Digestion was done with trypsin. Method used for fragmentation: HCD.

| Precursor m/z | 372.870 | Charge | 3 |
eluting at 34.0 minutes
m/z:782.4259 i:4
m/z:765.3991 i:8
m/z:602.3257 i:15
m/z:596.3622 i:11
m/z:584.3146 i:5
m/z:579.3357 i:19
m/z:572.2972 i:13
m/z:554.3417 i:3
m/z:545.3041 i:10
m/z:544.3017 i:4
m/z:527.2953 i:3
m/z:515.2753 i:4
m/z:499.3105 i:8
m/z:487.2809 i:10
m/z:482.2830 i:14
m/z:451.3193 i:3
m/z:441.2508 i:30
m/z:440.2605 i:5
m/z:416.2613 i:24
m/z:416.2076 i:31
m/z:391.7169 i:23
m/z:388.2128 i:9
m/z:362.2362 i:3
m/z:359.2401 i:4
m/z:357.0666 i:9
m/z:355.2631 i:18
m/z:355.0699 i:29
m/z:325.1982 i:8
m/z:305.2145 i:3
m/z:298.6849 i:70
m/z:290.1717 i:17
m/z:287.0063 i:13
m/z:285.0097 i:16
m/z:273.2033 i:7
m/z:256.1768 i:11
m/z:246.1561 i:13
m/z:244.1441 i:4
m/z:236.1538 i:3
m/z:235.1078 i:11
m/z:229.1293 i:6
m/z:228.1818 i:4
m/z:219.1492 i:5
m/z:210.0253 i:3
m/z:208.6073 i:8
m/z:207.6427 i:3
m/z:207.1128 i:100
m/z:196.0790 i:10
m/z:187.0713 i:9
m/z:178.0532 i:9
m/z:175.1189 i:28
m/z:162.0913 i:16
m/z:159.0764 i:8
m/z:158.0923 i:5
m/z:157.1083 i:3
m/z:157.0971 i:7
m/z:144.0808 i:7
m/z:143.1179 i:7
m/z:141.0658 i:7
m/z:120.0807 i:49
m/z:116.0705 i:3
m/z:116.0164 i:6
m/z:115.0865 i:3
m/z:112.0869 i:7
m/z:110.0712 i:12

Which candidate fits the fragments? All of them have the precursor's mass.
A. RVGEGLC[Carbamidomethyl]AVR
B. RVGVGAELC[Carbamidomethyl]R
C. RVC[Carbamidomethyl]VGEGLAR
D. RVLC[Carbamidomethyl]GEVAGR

C, RVC[Carbamidomethyl]VGEGLAR. Number of matched b and y ions: 2 for A, 2 for B, 11 for C and 2 for D.

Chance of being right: 0.99
Matched peaks:
m/z 120.0807: b2-NH3++
m/z 416.2076: b3
m/z 175.1189: y1
m/z 416.2613: y4
m/z 602.3257: y6
m/z 246.1561: y2
m/z 572.2972: b5
m/z 256.1768: b2
m/z 487.2809: a4
m/z 545.3041: y5
m/z 388.2128: a3
m/z 208.6073: b3++
m/z 112.0869: immonium R-NH3
m/z 229.1293: y2-NH3
m/z 584.3146: y6-H2O
m/z 158.0923: y1-NH3
m/z 228.1818: a2
m/z 515.2753: b4
m/z 359.2401: y3
m/z 544.3017: a5
m/z 157.1083: y1-H2O
m/z 527.2953: y5-H2O